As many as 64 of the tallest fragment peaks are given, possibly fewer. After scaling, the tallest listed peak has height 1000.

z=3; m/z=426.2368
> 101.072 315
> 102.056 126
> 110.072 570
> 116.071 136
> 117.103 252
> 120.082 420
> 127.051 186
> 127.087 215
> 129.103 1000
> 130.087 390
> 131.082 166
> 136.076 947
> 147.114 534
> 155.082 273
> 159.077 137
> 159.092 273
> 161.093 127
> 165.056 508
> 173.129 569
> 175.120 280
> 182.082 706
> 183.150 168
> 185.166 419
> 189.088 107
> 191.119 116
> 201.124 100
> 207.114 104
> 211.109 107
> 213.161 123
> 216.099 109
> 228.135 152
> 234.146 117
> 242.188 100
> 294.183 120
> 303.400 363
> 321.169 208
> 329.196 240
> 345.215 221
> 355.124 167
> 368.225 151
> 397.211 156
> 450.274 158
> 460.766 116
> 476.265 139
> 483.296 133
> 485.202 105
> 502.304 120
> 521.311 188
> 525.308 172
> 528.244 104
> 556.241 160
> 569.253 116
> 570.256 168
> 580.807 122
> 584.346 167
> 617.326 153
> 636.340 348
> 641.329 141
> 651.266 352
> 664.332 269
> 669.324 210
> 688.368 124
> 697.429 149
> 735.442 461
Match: VQEGGAPIKYSK, secure
PTMs: none
Chemical formula: C57H93N15O18
Backbone bonds with an ion: 7 of 11
Observed mass: 1275.689 Da
Order not shown by the fragments: V1-Q2, G4-A6, P7-I8
Peak identities: imm(Q) 101.072 | imm(E) 102.056 | y1-H2O 129.103 | y1-NH3 130.087 | imm(Y) 136.076 | y1 147.114 | b2-NH3 211.109 | b2 228.135 | y2 234.146 | y6^2 368.225 | y3 397.211 | y9^2 460.766 | internal PIKY 502.304 | y4 525.308 | y11-NH3^2 580.807 | y6 735.442

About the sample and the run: organism=Drosophila melanogaster. The proteins were cleaved with trypsin. Precursors were fragmented using HCD.